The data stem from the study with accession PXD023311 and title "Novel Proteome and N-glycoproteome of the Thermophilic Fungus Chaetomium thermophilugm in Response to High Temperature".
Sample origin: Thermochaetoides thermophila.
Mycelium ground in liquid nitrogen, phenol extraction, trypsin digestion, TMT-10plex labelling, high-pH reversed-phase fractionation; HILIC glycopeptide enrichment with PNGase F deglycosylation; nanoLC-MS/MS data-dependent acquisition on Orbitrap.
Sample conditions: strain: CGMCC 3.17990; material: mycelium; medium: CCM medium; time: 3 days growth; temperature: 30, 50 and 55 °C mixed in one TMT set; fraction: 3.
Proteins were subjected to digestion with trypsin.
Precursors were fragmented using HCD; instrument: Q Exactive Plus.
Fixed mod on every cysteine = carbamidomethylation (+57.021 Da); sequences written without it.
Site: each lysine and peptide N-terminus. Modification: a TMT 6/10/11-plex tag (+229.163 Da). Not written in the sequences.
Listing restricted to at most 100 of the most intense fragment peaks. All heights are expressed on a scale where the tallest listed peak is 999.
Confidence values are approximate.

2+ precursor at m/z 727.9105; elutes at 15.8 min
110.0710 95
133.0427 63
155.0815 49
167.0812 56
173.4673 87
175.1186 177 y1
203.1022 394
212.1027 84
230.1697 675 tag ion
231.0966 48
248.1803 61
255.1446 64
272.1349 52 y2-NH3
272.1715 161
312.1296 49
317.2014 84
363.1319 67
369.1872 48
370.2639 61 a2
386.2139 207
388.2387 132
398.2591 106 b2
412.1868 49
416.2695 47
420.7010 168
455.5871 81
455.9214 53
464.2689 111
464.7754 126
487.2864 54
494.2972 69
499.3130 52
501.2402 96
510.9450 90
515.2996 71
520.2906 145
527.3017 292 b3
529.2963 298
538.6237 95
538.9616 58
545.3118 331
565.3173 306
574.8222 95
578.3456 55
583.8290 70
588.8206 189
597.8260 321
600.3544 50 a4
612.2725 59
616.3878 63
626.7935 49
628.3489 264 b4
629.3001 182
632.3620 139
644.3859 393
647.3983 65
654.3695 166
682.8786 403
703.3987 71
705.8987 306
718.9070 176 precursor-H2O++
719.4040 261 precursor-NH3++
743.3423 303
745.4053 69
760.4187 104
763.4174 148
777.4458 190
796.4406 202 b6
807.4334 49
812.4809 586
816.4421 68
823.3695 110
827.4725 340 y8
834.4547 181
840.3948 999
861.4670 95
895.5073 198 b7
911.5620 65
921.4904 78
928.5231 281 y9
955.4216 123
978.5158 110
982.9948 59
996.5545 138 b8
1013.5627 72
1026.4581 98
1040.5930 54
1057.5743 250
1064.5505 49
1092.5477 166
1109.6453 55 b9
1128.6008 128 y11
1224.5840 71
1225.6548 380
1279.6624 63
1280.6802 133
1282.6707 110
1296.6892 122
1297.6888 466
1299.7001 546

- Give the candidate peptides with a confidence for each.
  - PAETPAVTLGNR, near certain